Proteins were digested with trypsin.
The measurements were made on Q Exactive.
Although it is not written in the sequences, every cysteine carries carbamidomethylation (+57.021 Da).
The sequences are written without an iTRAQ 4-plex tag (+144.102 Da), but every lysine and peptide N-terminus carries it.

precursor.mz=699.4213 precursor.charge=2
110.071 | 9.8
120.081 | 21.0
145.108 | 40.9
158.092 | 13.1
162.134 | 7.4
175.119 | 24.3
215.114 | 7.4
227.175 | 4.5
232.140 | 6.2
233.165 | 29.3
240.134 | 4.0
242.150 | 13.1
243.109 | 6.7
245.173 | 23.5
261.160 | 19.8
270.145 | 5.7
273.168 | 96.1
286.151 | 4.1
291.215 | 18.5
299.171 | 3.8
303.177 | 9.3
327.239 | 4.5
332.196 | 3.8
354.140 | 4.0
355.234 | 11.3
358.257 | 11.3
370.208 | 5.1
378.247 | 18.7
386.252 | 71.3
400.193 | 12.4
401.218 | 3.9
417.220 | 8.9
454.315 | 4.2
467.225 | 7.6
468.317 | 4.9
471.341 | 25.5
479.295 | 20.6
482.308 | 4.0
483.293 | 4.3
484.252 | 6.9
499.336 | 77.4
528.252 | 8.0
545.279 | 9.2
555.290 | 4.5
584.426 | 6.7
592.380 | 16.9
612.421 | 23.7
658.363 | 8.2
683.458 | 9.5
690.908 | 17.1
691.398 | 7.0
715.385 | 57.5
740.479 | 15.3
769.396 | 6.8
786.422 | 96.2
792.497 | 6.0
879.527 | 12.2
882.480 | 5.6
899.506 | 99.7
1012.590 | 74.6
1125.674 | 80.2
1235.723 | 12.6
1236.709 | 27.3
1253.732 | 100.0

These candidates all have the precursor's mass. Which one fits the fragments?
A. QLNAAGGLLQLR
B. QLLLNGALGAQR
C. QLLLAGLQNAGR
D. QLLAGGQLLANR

Final answer: C, QLLLAGLQNAGR. Matching the b and y ions to the spectrum gives 5 for A, 10 for B, 17 for C and 7 for D.

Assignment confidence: 0.99
Peaks accounted for:
y9: 899.506
y8: 786.422
b1: 273.168
y11: 1125.674
b3: 499.336
y10: 1012.590
b2: 386.252
y7: 715.385
tag ion: 145.108
a3: 471.341
y1: 175.119
b4: 612.421
a1: 245.173
precursor-NH3 2+: 690.908
b6: 740.479
y1-NH3: 158.092
internal-LQ: 242.150
y4-NH3: 400.193
internal-LLAG: 355.234
a2: 358.257
b5: 683.458
y3: 303.177
y5: 545.279
y4: 417.220
y6: 658.363
y5-NH3: 528.252
y2-NH3: 215.114
y8-NH3: 769.396
internal-QN: 243.109
a4: 584.426
y2: 232.140
y9-NH3: 882.480
internal-AGLQ: 370.208
internal-LL: 227.175
y3-NH3: 286.151
b3-NH3: 482.308
internal-GLQ: 299.171